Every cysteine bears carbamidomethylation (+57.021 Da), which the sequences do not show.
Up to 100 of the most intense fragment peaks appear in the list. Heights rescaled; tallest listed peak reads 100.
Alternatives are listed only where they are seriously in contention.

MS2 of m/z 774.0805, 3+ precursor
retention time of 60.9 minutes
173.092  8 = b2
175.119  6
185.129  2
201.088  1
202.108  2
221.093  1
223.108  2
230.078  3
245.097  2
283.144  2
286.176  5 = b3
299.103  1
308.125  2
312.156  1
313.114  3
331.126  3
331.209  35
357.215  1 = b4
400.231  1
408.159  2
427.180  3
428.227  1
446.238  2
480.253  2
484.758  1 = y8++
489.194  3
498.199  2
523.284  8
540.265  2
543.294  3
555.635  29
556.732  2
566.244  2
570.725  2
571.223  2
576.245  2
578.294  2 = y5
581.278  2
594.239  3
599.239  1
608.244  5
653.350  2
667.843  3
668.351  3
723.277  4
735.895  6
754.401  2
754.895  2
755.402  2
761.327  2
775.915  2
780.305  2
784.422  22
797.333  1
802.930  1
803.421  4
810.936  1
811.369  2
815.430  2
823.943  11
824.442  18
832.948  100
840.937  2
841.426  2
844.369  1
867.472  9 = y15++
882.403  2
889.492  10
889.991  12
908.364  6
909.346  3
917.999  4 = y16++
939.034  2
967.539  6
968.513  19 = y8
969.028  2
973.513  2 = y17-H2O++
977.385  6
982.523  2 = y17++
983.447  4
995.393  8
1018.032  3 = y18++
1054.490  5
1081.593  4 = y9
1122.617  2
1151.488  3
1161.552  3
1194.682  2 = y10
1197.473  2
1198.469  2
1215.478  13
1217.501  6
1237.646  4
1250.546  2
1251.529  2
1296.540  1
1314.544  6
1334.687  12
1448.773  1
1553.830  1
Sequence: TALAETPVDDIILPHRPNYGK [90%]
Mods: none
Theoretical neutral mass: 2319.2223 Da
Precursor mass error: -1.1 ppm
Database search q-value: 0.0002
Protein: Argonaute 1 (AGO1, D7FQK3)
Protein positions: 102-122
Observed mass: 2319.220 Da
Order not fixed by the main ion series: T1-A2, P7-I11, P14-R16, P17-K21

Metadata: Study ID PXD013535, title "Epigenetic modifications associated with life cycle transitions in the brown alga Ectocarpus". The sample was obtained from Ectocarpus siliculosus. The sample: strain: Ec32; material: histones from isolated nuclei; extract: acid-extracted histones, SDS-PAGE gel band, protease digest. The protein sample was treated with trypsin for digestion. The instrument was Q Exactive HF-X, and the fragmentation method was HCD.